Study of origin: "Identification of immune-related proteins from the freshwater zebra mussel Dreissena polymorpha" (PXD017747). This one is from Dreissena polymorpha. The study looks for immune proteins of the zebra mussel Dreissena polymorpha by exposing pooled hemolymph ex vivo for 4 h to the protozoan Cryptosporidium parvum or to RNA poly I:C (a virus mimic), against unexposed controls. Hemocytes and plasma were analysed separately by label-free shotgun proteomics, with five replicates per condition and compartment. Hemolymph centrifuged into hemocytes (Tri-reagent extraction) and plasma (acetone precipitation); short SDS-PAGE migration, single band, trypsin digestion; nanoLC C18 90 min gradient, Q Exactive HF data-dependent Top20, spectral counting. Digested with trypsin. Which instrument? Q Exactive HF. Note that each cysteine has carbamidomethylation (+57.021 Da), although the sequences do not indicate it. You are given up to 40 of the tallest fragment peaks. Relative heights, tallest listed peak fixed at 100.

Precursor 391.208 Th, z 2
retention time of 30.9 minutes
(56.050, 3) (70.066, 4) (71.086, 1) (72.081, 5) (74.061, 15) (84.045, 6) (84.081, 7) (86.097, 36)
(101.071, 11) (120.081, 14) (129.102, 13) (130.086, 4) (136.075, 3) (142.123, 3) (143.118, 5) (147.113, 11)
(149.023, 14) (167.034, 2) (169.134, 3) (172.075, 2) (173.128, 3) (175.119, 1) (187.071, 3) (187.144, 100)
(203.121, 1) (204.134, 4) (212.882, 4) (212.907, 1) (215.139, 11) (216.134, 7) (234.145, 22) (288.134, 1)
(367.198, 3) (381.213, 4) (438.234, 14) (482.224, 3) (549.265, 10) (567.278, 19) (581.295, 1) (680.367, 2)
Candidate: TLEGFSK
Assignment confidence: 99%
Other candidates: -
Modified residues: none | Formula: C35H56N8O12 | Monoisotopic mass: 780.4018 Da | Precursor neutral mass: 780.401 Da | Residues whose order the peaks leave open: none
Peak identities: 187.14: a2, 86.10: imm. L/I, 234.15: y2, 567.28: y5, 74.06: a1, 438.23: y4, 120.08: imm. F, 129.10: y1-H2O, 147.11: y1, 215.14: b2, 549.27: y5-H2O, 84.08: imm. K-NH3, 216.13: y2-H2O, 84.05: imm. E-H2O, 381.21: y3, 130.09: y1-NH3, 187.07: internal EG, 680.37: y6